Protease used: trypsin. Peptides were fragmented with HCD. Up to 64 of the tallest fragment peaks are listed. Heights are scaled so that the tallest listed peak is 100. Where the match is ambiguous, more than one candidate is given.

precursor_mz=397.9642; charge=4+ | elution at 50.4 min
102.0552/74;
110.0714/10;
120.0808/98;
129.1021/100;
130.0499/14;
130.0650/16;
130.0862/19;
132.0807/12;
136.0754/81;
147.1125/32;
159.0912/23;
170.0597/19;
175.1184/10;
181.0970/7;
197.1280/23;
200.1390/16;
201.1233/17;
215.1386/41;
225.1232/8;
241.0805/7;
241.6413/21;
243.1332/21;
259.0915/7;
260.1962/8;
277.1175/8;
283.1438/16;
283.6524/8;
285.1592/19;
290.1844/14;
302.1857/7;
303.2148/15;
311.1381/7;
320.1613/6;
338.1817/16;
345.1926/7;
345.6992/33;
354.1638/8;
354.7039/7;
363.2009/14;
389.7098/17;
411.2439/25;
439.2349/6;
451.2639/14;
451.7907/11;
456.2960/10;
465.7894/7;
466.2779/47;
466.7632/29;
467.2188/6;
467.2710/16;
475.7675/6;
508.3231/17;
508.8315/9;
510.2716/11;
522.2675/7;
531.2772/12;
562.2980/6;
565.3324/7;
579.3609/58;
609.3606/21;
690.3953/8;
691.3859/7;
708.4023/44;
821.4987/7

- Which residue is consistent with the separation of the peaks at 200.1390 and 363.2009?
  They sit 163.0619 apart, and that matches tyrosine (Y) (residue mass 163.0633).

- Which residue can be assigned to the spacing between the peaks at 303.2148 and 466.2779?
  The distance between the peaks is 163.0631, which fits the residue mass of tyrosine (Y), 163.0633.

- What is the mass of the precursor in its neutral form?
  Subtract 1.00728 from the m/z and multiply the result by 4: 1587.828 Da.

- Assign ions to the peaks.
  102.0552: E immonium | 120.0808: F immonium | 129.1021: y1-H2O | 130.0862: y1-NH3 | 136.0754: Y immonium | 147.1125: y1 | 200.1390: b2 | 215.1386: internal EL-CO | 225.1232: internal EL-H2O | 241.0805: internal EE-H2O | 243.1332: internal EL | 259.0915: internal EE | 277.1175: internal FE | 283.1438: internal YF-CO | 290.1844: y4++ | 303.2148: y2 | 311.1381: internal YF | 320.1613: b5++ | 345.1926: b3-H2O | 345.6992: y5-H2O++ | 354.7039: y5++ | 363.2009: b3 | 411.2439: y6++ | 439.2349: internal KYF | 466.2779: y3 | 466.7632: y7-H2O++ | 475.7675: y7++ | 510.2716: b4 | 531.2772: y8-H2O++ | 562.2980: internal ELYR | 579.3609: y4 | 690.3953: y5-H2O | 691.3859: y5-NH3 | 708.4023: y5 | 821.4987: y6

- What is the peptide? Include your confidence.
  * AKYFEELELYRK	99%

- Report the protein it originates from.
  High mobility group protein B4 (HMGB4, Q8WW32), residues 151 to 162.